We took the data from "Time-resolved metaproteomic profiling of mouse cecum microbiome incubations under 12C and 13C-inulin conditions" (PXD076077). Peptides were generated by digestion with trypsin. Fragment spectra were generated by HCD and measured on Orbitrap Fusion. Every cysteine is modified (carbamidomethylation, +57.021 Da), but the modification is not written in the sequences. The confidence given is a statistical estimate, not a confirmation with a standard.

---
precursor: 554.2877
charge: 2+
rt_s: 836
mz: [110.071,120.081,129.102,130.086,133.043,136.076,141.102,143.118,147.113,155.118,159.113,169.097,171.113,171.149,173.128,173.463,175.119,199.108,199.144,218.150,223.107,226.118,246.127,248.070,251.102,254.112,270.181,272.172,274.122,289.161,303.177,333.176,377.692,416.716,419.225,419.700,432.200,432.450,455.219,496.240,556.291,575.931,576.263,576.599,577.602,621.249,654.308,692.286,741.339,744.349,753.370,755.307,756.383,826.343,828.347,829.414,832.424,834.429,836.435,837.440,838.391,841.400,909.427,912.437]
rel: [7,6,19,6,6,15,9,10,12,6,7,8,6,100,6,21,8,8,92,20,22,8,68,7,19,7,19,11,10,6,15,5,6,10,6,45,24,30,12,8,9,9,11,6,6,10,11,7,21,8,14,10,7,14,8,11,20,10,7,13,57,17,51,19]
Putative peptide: VVAPSSAYDAK (prob. 99%)
Mods: none; Monoisotopic mass: 1106.5608 Da; Error: +0.1 ppm; Explained intensity: 50%; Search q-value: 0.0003; Measured neutral mass: 1106.561 Da; Stretches of unproven order: S6-A7
Labelled peaks: 147.113 = y1 | 218.150 = y2 | 333.176 = y3 | 496.240 = y4 | 654.308 = y6 | 741.339 = y7 | 838.391 = y8 | 419.700 = y8++ | 909.427 = y9 | 455.219 = y9++ | 199.144 = b2 | 270.181 = b3 | 129.102 = y1-H2O | 130.086 = y1-NH3 | 171.149 = a2 | 141.102 = internal-AP-CO | 143.118 = internal-VA-CO | 169.097 = internal-AP | 171.113 = internal-VA | 621.249 = internal-PSSAYD | 136.076 = Y immonium